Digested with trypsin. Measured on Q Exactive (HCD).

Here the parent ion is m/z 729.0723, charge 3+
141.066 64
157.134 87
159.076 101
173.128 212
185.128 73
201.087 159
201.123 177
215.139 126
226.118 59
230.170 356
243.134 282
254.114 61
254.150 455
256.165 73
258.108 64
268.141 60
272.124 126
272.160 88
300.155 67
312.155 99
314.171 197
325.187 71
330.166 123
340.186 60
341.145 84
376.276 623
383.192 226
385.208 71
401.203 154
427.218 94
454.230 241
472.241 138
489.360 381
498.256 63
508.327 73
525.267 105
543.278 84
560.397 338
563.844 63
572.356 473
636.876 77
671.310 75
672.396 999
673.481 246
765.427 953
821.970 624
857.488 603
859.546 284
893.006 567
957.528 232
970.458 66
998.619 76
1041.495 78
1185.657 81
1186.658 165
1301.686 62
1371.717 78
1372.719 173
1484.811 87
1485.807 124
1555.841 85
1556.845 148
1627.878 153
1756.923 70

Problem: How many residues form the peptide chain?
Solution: 19 residues in total.

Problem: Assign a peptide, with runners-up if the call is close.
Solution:
#1 ASLEAAIADAEQRGELAIK(+229.16), 99%

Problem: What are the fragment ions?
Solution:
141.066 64 b2-H2O
157.134 87 internal AI-CO
159.076 101 b2
173.128 212 internal SL-CO
185.128 73 internal AI
201.087 159 internal EA
201.123 177 internal SL
215.139 126 internal LE-CO
226.118 59 ?
230.170 356 cleaved tag
243.134 282 internal LE
254.114 61 internal EAA-H2O
254.150 455 b3-H2O
256.165 73 internal AAI
258.108 64 internal EQ
268.141 60 ?
272.124 126 internal EAA
272.160 88 b3
300.155 67 internal IAD
312.155 99 internal SLE-H2O
314.171 197 internal LEA
325.187 71 ?
330.166 123 internal SLE
340.186 60 ?
341.145 84 ?
376.276 623 y1
383.192 226 b4-H2O
385.208 71 internal LEAA
401.203 154 b4
427.218 94 ?
454.230 241 b5-H2O
472.241 138 b5
489.360 381 y2
498.256 63 ?
508.327 73 y7²⁺
525.267 105 b6-H2O
543.278 84 b6
560.397 338 y3
563.844 63 y8-NH3²⁺
572.356 473 y8²⁺
636.876 77 y9²⁺
671.310 75 ?
672.396 999 y10²⁺
673.481 246 y4
765.427 953 y12²⁺
821.970 624 y13²⁺
857.488 603 y14²⁺
859.546 284 y6
893.006 567 y15²⁺
957.528 232 y16²⁺
970.458 66 ?
998.619 76 y7-NH3
1041.495 78 ?
1185.657 81 ?
1186.658 165 ?
1301.686 62 ?
1371.717 78 ?
1372.719 173 ?
1484.811 87 ?
1485.807 124 ?
1555.841 85 ?
1556.845 148 ?
1627.878 153 ?
1756.923 70 ?